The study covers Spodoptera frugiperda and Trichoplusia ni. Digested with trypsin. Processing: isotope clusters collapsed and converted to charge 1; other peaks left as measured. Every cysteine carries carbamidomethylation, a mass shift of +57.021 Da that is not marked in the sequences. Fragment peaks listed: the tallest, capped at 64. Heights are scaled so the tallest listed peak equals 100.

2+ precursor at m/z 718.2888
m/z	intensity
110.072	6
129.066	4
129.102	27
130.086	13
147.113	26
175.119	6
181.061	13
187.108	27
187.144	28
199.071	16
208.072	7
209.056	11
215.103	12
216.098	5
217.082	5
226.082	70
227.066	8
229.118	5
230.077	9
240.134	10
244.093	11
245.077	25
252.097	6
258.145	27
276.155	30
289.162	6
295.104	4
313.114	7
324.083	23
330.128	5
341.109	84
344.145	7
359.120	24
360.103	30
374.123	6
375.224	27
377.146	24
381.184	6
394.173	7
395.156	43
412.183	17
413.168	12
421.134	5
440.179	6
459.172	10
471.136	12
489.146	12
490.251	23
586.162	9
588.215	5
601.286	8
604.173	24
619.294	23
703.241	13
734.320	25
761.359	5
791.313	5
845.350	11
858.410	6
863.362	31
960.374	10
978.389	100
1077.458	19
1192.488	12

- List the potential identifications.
  1. ENDVDEDEDVEK [99%]

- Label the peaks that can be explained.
  147.113 -> y1 | 276.155 -> y2 | 375.224 -> y3 | 490.251 -> y4 | 619.294 -> y5 | 734.320 -> y6 | 863.362 -> y7 | 978.389 -> y8 | 1077.458 -> y9 | 1192.488 -> y10 | 244.093 -> b2 | 359.120 -> b3 | 129.102 -> y1-H2O | 130.086 -> y1-NH3 | 258.145 -> y2-H2O | 601.286 -> y5-H2O | 845.350 -> y7-H2O | 960.374 -> y8-H2O | 226.082 -> b2-H2O | 227.066 -> b2-NH3 | 341.109 -> b3-H2O | 440.179 -> b4-H2O | 216.098 -> a2 | 187.108 -> DV-CO internal | 215.103 -> DV internal | 217.082 -> DE-CO internal | 229.118 -> VE internal | 230.077 -> ND internal | 245.077 -> DE internal | 330.128 -> DVD internal | 344.145 -> VDE internal | 360.103 -> DED internal | 459.172 -> DVDE internal | 489.146 -> DEDE internal

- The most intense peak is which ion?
  Peak m/z 978.389 -> y8: the last 8 residues (DEDEDVEK), charge 1+.

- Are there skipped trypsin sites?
  None.